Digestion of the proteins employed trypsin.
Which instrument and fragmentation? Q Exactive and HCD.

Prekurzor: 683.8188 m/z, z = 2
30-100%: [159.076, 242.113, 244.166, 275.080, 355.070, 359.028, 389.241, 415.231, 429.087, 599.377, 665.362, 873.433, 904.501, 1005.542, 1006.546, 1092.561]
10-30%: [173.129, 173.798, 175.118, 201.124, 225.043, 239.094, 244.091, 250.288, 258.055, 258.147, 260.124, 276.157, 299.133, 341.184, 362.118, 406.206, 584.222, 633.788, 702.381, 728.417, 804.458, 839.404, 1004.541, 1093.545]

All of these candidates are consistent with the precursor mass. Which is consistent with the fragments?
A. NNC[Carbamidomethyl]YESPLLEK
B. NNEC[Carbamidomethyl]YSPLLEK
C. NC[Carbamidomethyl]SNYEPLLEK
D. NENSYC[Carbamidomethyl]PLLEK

The answer is C, NC[Carbamidomethyl]SNYEPLLEK.

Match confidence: almost certain, 99%
Fragment annotation: [(258.055, "b2-17"), (258.147, "y2-18"), (275.080, "b2"), (276.157, "y2"), (362.118, "b3"), (389.241, "y3"), (599.377, "y5"), (728.417, "y6"), (1005.542, "y8"), (1092.561, "y9")]